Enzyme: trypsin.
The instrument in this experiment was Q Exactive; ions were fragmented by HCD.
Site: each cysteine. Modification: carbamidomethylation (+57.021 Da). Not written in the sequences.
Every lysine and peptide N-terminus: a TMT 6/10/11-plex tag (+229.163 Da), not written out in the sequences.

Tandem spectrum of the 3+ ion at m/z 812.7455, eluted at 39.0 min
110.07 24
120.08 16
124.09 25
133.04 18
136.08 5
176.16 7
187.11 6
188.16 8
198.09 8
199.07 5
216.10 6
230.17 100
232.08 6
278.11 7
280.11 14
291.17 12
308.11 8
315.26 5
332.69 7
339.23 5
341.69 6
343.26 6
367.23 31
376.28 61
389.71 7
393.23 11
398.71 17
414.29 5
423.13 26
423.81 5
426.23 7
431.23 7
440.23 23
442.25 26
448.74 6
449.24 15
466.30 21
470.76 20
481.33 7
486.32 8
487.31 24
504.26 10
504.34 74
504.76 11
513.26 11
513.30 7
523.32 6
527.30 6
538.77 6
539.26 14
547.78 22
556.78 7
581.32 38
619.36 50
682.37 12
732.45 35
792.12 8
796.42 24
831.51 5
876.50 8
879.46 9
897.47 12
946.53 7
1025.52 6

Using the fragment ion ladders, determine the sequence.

From precursor m/z 812.7455 and charge 3+, the neutral mass comes to 2435.215 Da.

y series, reading in from the C-terminus, initial value water plus a proton (19.018):
y1 376.28: +357.26 = K(+229.16)
y2 504.34: +128.06 = Q
y3 619.36: +115.02 = D
y4 732.45: +113.09 = L/I
y5 831.51: +99.06 = V
The whole peptide (MH+) lies 1604.71 above the last y ion, matching an unread stretch

With a proton (1.007) as the starting point, the b ladder from the N-terminus reads:
b1 367.23: +366.22 = H with the terminal +229.16
b2 466.30: +99.07 = V
b3 581.32: +115.02 = D
b4 682.37: +101.05 = T
b5 796.42: +114.05 = N
b6 897.47: +101.05 = T
b7 1025.52: +128.05 = Q

From b 1025.52, y 831.51 and the neutral mass: 580.20 = an unread stretch

So far the sequence reads HVDTNTQ(580.20 Da)VLDQK, with masses in place of the unread parts. Leu and Ile weigh the same, so both are written L.

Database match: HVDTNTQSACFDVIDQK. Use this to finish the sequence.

580.20: SAC[Carbamidomethyl]FD, 580.195 by calculation
Calculated mass 2435.216 Da; observed 2435.215 Da.

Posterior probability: 99%
Annotation:
* 230.17 = intact tag
* 504.34 = y2
* 376.28 = y1
* 619.36 = y3
* 581.32 = b3
* 732.45 = y4
* 367.23 = b1
* 423.13 = internal CFD
* 110.07 = immonium H
* 487.31 = y2-NH3
* 796.42 = b5
* 440.23 = b6-H2O 2+
* 547.78 = b8-H2O 2+
* 466.30 = b2
* 133.04 = immonium C(cam)
* 398.71 = b5 2+
* 120.08 = immonium F
* 449.24 = b6 2+
* 280.11 = internal CF-CO
* 682.37 = b4
* 897.47 = b6
* 291.17 = b3 2+
* 513.26 = b7 2+
* 504.76 = b7-H2O 2+ isotope
* 504.26 = b7-H2O 2+
* 879.46 = b6-H2O
* 198.09 = internal TN-H2O
* 486.32 = y2-H2O
* 308.11 = internal CF
* 556.78 = b8 2+
* 389.71 = b5-H2O 2+
* 332.69 = b4-H2O 2+
* 232.08 = internal AC
* 341.69 = b4 2+
* 1025.52 = b7
* 216.10 = internal TN
* 339.23 = a1
* 831.51 = y5